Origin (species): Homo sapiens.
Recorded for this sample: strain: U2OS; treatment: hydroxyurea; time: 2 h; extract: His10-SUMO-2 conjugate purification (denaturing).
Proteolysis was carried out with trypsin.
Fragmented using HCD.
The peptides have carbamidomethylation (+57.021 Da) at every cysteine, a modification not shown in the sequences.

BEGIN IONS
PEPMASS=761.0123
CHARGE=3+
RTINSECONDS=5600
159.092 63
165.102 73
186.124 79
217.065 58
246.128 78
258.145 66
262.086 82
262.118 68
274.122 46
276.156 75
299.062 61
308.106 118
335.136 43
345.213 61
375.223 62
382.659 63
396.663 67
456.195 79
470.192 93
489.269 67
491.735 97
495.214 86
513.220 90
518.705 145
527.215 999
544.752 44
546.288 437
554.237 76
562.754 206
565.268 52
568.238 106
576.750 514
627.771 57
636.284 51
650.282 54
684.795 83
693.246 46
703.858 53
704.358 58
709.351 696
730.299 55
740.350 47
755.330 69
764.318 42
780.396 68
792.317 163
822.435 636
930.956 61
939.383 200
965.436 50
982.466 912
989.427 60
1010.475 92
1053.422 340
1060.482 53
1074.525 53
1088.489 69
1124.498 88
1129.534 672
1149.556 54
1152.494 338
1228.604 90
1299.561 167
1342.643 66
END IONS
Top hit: M(+15.99)NCDRVFNVFCLYGNVEK [99%]
PTMs: oxidation on M1 | Formula: C98H149N27O30S3 | Theoretical neutral mass: 2280.0126 Da | Mass error: +1.1 ppm | Intensity explained: 83% | Bond coverage: 13 of 17 | Protein: Heterogeneous nuclear ribonucleoprotein L (HNRNPL, P14866) | Taxon: Homo sapiens | Precursor neutral mass: 2280.015 Da | Residues whose order the peaks leave open: M1-N2, C3-R5, E17-K18
Peak annotations:
276.156  y2
375.223  y3
489.269  y4
546.288  y5
709.351  y6
822.435  y7
982.466  y8
491.735  y8^2+
1129.534  y9
565.268  y9^2+
1228.604  y10
1342.643  y11
1010.475  y16^2+
262.086  b2
693.246  b5
792.317  b6
396.663  b6^2+
939.383  b7
470.192  b7^2+
1053.422  b8
527.215  b8^2+
1152.494  b9
576.750  b9^2+
1299.561  b10
650.282  b10^2+
730.299  b11^2+
258.145  y2-H2O
965.436  y8-NH3
989.427  b8-CH4SO
518.705  b8-NH3^2+
1088.489  b9-CH4SO
568.238  b9-NH3^2+
764.318  a6
1124.498  a9
755.330  precursor-NH3^3+
246.128  int CL-CO
262.118  int FN
274.122  int CL
308.106  int FC
335.136  int YGN